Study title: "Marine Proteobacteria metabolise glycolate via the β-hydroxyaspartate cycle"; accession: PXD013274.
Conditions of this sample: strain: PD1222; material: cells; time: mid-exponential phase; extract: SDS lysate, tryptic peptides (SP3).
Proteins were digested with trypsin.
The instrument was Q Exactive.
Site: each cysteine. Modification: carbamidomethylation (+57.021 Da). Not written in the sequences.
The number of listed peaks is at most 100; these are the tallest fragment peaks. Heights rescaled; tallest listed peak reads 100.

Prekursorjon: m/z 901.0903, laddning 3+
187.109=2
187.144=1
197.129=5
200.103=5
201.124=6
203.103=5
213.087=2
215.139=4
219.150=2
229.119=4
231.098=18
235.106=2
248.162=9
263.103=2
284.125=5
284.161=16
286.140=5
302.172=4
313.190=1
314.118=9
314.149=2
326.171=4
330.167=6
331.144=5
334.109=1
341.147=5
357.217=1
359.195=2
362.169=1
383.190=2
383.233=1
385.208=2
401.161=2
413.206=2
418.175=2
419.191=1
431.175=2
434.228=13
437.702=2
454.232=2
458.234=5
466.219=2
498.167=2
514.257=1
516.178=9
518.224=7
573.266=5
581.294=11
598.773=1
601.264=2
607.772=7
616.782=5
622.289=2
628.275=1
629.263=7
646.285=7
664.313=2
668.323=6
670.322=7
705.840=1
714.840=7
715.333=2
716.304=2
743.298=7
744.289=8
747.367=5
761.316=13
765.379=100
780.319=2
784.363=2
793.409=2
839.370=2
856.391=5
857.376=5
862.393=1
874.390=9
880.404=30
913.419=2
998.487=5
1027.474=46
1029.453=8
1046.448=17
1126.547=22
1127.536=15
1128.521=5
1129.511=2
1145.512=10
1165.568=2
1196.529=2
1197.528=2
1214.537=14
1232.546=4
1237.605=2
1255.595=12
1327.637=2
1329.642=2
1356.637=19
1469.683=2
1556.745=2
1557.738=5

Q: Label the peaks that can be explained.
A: y2 +TK = 248.162, y4 +GE = 434.228, y5 +F = 581.294, y6 +S = 668.323, y7 +P = 765.379, y7^2 = 383.190, y8 +D = 880.404, y9 +F = 1027.474, y10 +V = 1126.547, y11 +E = 1255.595, y12 +T = 1356.637, y14 +SI = 1556.745, b2 +QA = 200.103, b3 +M = 331.144, b4 +S = 418.175, b6 +DL = 646.285, b7 +D = 761.316, b8 +L = 874.390, b10 +GD = 1046.448, b11 +V = 1145.512, b12 +S = 1232.546, y3-18 = 359.195, y7-18 = 747.367, y8-18 = 862.393, b3-17 = 314.118, b5-17 = 516.178, b6-18 = 628.275, b6-17 = 629.263, b7-18 = 743.298, b7-17 = 744.289, b8-18 = 856.391, b8-17 = 857.376, b9-18 = 913.419, b12-18 = 1214.537, b13-18 = 1327.637, b15-18 = 1557.738, internal-VS = 187.109, internal-IT-28 = 187.144, internal-IT-18 = 197.129, internal-SI = 201.124, internal-TE-28 = 203.103, internal-DP = 213.087, internal-IT = 215.139, internal-DL = 229.119, internal-TE = 231.098, internal-SF = 235.106, internal-FD = 263.103, internal-SIT-18 = 284.161, internal-DLG = 286.140, internal-SIT = 302.172, internal-TEV = 330.167, internal-MSD = 334.109, internal-VFD = 362.169, internal-LGDV = 385.208, internal-SDLD = 431.175, internal-PSFGE = 518.224

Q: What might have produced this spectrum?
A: QAMSDLDLGDVSITEVFDPSFGETK, probability 99%